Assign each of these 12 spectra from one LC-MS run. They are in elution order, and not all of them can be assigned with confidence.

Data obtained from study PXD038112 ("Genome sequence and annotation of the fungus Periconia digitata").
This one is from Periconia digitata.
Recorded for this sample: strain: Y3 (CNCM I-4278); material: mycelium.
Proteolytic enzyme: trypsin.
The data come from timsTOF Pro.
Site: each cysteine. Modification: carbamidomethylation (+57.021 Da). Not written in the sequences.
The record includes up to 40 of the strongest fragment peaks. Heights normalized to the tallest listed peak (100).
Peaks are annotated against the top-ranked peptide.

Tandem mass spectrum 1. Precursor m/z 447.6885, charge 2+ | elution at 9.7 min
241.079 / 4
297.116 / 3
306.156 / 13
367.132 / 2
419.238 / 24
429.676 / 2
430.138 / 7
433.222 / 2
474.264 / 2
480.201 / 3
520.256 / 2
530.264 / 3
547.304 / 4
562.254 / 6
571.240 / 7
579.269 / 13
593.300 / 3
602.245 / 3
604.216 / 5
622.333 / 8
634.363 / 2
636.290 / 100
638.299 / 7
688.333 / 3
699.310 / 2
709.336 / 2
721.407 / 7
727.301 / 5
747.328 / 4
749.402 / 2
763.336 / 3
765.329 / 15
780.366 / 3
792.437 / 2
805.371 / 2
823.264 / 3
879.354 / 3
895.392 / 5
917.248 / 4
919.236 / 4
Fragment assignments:
306.156	y(2) +MR
419.238	y(3) +I
579.269	y(4) +C
636.290	y(5) +G
765.329	y(6) +E
747.328	y(6)-H2O
241.079	b(2)-H2O
Proposed peptide: EEGCIMR 0.98
Backbone bonds with an ion: 5 of 6 | Protein: Mitochondrial import inner membrane translocase subunit (PDIGIT_LOCUS14052, A0A9W4XWH5) | Observed mass: 893.362 Da

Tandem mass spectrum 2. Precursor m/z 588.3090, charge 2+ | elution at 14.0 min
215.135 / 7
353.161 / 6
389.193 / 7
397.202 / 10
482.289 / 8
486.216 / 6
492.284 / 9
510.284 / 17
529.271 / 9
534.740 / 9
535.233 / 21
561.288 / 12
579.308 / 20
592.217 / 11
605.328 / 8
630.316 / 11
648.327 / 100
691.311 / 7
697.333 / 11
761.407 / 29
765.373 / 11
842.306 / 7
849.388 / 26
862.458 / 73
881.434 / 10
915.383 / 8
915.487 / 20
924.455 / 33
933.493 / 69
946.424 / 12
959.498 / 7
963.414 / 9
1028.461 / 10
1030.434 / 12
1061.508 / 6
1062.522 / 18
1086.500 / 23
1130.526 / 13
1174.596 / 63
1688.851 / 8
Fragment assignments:
561.288	y(5)
648.327	y(6) +S
761.407	y(7) +L
862.458	y(8) +T
933.493	y(9) +A
915.487	b(9)
630.316	y(6)-H2O
397.202	b(4)-H2O
510.284	b(5)-H2O
215.135	a(2)
579.308	precursor-H2O++
Proposed peptide: ELATLSTAQNK 0.99
Backbone bonds with an ion: 6 of 10 | Protein: Large ribosomal subunit protein mL67 (PDIGIT_LOCUS5757, A0A9W4UD00) | Observed mass: 1174.603 Da

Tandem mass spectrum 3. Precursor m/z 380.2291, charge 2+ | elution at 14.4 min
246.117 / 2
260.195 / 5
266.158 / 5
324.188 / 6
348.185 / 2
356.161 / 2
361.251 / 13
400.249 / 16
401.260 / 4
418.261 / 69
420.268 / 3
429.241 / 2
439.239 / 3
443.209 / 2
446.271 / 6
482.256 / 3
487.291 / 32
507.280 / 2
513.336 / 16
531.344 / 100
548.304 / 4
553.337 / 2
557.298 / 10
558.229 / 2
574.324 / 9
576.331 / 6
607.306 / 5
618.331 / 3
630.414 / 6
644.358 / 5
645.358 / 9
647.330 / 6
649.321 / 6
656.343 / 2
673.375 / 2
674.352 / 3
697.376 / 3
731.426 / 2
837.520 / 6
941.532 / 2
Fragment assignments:
260.195	y(2) +LK
361.251	y(3) +T
418.261	y(4) +G
531.344	y(5) +I
630.414	y(6) +V
400.249	y(4)-H2O
513.336	y(5)-H2O
324.188	b(3)-H2O
482.256	b(5)-H2O
Proposed peptide: EVIGTLK 0.95
Backbone bonds with an ion: 5 of 6 | Protein: Sm domain-containing protein (PDIGIT_LOCUS9513, A0A9W4UIN8) | Observed mass: 758.444 Da

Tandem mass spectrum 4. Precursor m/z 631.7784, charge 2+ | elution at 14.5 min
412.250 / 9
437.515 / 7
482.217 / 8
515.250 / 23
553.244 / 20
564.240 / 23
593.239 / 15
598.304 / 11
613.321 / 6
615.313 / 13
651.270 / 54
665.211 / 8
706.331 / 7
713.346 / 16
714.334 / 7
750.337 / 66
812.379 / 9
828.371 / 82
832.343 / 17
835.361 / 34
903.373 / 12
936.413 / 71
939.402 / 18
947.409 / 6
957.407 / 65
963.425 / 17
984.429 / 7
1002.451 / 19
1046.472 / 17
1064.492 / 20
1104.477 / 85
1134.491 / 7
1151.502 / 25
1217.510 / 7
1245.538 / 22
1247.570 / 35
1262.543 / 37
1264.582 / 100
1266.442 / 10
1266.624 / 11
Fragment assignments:
412.250	y(4)
598.304	y(6) +DA
713.346	y(7) +D
828.371	y(8) +D
957.407	y(9) +E
1104.477	y(10) +F
939.402	y(9)-H2O
1262.543	precursor
Proposed peptide: SAFEDDDAPAPK 0.90
Backbone bonds with an ion: 6 of 11 | Protein: Uncharacterized protein (PDIGIT_LOCUS14145, A0A9W4XYZ9) | Observed mass: 1261.542 Da

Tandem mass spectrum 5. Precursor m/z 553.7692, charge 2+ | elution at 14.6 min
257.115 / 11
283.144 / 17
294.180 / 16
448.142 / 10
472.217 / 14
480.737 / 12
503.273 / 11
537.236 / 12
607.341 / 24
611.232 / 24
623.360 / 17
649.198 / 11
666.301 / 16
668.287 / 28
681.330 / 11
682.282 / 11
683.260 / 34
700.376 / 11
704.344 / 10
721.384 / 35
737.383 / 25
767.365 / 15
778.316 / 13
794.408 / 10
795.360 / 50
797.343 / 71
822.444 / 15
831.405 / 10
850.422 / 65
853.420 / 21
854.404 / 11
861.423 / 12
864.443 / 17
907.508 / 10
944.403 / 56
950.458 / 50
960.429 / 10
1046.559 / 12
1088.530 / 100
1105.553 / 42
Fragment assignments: none
Proposed peptide: no peptide assigned
Observed mass: 1105.524 Da

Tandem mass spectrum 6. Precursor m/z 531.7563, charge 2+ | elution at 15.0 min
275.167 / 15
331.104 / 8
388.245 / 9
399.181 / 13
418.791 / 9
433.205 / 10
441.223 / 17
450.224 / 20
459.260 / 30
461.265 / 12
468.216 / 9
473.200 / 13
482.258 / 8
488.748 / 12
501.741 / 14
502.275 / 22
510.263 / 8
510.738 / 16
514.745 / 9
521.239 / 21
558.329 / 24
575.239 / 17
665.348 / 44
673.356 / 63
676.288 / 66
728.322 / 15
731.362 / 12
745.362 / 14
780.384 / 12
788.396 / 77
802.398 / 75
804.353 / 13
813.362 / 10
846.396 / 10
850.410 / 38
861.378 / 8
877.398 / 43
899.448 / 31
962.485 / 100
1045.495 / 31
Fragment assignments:
459.260	y(4)
558.329	y(5) +V
673.356	y(6) +D
802.398	y(7) +E
899.448	y(8) +P
450.224	y(8)++
441.223	y(8)-H2O++
Proposed peptide: YPEDVANVR 0.90
Backbone bonds with an ion: 5 of 8 | Protein: AB hydrolase-1 domain-containing protein (PDIGIT_LOCUS12465, A0A9W4UQU6) | Observed mass: 1061.498 Da

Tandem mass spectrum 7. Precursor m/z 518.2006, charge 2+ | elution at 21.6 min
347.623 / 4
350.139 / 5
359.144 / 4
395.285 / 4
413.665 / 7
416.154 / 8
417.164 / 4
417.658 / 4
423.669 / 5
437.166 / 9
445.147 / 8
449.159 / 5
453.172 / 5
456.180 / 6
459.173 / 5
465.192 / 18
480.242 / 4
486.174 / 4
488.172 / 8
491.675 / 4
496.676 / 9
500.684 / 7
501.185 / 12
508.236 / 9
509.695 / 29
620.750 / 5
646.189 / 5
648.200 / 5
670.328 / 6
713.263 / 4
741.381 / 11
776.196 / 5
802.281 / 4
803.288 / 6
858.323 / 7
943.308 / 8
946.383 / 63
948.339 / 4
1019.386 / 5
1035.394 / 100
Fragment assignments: none
Proposed peptide: unassigned
Observed mass: 1034.387 Da

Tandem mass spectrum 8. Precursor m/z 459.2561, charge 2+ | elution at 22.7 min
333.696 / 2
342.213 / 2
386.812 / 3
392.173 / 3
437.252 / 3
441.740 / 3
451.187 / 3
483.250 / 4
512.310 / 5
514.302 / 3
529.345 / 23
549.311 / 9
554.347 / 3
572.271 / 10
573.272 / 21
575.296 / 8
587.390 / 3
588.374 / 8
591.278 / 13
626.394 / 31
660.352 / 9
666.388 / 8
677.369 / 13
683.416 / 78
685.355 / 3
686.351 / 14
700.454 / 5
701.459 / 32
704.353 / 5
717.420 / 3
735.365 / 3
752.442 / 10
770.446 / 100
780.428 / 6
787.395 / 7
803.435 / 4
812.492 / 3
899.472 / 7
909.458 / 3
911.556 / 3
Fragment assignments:
529.345	y(4)
626.394	y(5) +P
683.416	y(6) +G
342.213	y(6)++
770.446	y(7) +S
512.310	y(4)-NH3
666.388	y(6)-NH3
333.696	y(6)-NH3++
752.442	y(7)-H2O
Proposed peptide: FSGPQILR 0.75
Observed mass: 916.498 Da

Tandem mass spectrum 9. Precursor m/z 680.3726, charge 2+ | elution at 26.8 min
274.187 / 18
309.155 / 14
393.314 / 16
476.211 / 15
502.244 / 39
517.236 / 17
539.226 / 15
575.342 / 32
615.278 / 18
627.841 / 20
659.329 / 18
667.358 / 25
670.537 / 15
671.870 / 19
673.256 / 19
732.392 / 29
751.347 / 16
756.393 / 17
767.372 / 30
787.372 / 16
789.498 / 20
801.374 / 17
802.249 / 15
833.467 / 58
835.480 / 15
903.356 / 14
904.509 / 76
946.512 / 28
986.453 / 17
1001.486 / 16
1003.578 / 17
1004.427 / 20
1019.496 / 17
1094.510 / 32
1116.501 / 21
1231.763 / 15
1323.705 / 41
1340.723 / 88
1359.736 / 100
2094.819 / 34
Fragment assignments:
833.467	y(8)
904.509	y(9) +A
1003.578	y(10) +V
671.870	precursor-NH3++
Proposed peptide: QIDVALNSTLASK 0.80
Observed mass: 1358.731 Da

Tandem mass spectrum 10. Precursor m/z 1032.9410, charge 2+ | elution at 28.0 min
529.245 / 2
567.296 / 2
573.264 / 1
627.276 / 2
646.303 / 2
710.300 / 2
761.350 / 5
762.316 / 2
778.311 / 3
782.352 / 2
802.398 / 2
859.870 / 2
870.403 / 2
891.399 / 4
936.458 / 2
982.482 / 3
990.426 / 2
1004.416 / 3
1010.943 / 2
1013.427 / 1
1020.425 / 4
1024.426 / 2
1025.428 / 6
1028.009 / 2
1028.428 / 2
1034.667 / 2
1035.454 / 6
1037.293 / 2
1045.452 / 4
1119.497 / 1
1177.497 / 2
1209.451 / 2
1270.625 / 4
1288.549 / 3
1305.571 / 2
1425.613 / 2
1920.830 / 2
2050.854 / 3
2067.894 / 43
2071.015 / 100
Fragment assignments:
778.311	y(6)
891.399	y(7) +L
1020.425	y(8) +E
1119.497	y(9) +V
710.300	y(13)++
859.870	y(16)++ +EGL
1045.452	b(11)
1028.428	b(11)-NH3
1024.426	precursor-NH3++
Proposed peptide: QSMEGLDAGGVELGECEQR 0.90
Backbone bonds with an ion: 6 of 18 | Protein: NAD(P)-binding protein (PDIGIT_LOCUS3759, A0A9W4U997) | Observed mass: 2063.867 Da

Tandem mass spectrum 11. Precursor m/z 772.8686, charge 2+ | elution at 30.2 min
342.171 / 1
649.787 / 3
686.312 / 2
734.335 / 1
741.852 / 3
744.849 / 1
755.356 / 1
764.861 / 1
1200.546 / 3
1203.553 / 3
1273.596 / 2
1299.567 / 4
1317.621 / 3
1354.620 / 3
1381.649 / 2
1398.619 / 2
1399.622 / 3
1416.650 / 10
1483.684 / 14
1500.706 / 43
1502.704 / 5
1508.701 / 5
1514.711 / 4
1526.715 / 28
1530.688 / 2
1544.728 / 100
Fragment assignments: none
Proposed peptide: no peptide assigned
Observed mass: 1543.723 Da

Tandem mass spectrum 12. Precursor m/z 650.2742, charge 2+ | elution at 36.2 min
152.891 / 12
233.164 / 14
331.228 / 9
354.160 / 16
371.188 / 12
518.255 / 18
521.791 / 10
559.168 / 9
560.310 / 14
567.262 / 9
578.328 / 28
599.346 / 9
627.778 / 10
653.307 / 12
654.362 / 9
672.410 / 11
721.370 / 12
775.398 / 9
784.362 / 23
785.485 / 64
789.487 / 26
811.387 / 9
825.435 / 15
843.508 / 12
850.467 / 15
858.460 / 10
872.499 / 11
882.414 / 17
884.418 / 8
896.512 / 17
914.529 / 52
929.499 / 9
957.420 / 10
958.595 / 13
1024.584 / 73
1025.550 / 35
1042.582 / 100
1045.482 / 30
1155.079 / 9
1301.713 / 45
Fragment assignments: none
Proposed peptide: unknown
Observed mass: 1298.534 Da